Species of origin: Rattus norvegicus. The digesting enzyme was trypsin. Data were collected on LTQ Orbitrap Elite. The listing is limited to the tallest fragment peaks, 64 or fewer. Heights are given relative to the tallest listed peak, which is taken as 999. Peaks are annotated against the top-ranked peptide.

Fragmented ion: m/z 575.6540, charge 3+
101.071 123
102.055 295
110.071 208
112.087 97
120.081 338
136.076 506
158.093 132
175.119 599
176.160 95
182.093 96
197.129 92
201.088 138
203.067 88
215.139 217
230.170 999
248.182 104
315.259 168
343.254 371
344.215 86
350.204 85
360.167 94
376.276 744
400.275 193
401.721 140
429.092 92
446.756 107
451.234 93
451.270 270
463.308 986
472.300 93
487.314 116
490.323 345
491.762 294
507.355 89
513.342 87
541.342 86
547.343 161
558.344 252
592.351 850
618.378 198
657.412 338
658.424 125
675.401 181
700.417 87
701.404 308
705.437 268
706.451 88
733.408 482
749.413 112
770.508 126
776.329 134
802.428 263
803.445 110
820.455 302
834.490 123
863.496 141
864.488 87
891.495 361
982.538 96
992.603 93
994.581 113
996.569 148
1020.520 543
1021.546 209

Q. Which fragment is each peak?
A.
y1 +K[+229.1629] 376.276
y2 +S 463.308
y3 +E 592.351
y4 +L 705.437
b1 +[+229.1629]-I 343.254
b2 +F 490.323
b3 +Q 618.378
b4 +D 733.408
b7 +SAE 1020.520
y4-H2O++ 344.215
b5-H2O 802.428
a1 315.259
int(AE) 201.088
int(DS) 203.067
imm Q 101.071
imm E 102.055
imm F 120.081
whole tag 230.170

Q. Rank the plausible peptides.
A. [+229.1629]-IFQDSAELESK[+229.1629], probability 99%

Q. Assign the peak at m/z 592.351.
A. The peak at m/z 592.351 is y3: the last 3 residues (ESK), charge 1+.